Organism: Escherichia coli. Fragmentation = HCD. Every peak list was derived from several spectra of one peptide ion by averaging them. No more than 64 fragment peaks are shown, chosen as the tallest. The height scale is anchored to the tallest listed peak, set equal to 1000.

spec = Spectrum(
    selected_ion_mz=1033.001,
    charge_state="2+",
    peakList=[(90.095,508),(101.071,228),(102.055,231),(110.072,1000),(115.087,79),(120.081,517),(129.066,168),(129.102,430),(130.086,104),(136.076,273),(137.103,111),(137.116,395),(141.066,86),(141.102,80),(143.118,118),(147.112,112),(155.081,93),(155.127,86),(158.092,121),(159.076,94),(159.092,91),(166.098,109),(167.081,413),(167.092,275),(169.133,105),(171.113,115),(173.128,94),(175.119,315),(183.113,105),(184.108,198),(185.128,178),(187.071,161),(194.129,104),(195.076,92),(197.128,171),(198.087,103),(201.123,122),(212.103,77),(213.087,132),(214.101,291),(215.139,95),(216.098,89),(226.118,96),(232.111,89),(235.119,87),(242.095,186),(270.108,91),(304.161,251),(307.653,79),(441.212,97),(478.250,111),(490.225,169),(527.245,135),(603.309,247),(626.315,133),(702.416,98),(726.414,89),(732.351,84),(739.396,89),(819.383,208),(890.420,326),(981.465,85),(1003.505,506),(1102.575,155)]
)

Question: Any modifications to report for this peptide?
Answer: Affirmative: oxidation on M7.

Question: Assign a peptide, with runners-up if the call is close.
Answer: QMLGEEM(ox)KVIASELGEER
Probability: 98%

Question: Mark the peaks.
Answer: a1 101.071, immonium E 102.055, y1-NH3 158.092, y1 175.119, a2 232.111, b2-H2O 242.095, y2 304.161, y4 490.225, y5 603.309, y6 732.351, y7 819.383, y8 890.420, y9 1003.505, y10 1102.575